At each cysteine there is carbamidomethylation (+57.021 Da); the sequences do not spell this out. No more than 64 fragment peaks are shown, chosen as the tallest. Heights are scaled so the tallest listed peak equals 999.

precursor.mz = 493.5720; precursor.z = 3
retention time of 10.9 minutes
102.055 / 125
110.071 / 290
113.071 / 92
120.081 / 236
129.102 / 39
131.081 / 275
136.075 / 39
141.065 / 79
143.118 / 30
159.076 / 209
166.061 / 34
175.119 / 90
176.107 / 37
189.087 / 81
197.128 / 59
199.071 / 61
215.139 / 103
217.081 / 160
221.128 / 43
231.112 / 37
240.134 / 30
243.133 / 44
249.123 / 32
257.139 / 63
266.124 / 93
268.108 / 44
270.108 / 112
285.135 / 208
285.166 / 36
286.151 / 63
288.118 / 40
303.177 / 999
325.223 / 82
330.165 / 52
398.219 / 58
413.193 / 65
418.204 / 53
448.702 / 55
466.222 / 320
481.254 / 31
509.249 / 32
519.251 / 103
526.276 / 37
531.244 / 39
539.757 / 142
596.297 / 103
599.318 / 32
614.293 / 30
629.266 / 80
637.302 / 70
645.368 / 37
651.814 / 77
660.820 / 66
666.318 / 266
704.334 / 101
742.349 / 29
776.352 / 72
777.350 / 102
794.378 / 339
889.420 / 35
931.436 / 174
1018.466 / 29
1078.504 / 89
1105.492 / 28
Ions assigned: 175.12 (y1) | 303.18 (y2) | 418.20 (y3) | 519.25 (y4) | 666.32 (y5) | 794.38 (y6) | 931.44 (y7) | 466.22 (y7(2+)) | 1078.50 (y8) | 539.76 (y8(2+)) | 596.30 (y9(2+)) | 660.82 (y10(2+)) | 704.33 (y11(2+)) | 159.08 (b2) | 288.12 (b3) | 285.17 (y2-H2O) | 286.15 (y2-NH3) | 777.35 (y6-NH3) | 531.24 (y8-NH3(2+)) | 651.81 (y10-H2O(2+)) | 141.07 (b2-H2O) | 270.11 (b3-H2O) | 131.08 (a2) | 189.09 (internal SE-CO) | 199.07 (internal SE-H2O) | 215.14 (internal EI-CO) | 217.08 (internal SE) | 221.13 (internal FT-CO) | 231.11 (internal FT-H2O) | 243.13 (internal EI) | 249.12 (internal FT) | 257.14 (internal FH-CO) | 266.12 (internal HQ) | 285.14 (internal FH) | 330.17 (internal SEI) | 398.22 (internal IFH) | 413.19 (internal FHQ) | 526.28 (internal IFHQ) | 102.06 (immonium E) | 110.07 (immonium H) | 120.08 (immonium F)
Peptide call: ASEIFHQFTDQR
Match probability: 99%
Next best: -
Modifications: none
Formula: C65H95N19O21
Mass error: -0.6 ppm
Bonds covered: 11 of 11
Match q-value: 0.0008
Species: Dictyostelium discoideum
Stretches of unproven order: none

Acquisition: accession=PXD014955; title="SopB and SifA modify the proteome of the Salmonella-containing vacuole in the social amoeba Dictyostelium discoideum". The study covers Dictyostelium discoideum and Salmonella enterica subsp. enterica serovar Typhimurium str. 14028S. Recorded for this sample: fraction: gel slice 5. The enzyme used for digestion was trypsin. MS/MS on Q Exactive, fragmentation by HCD.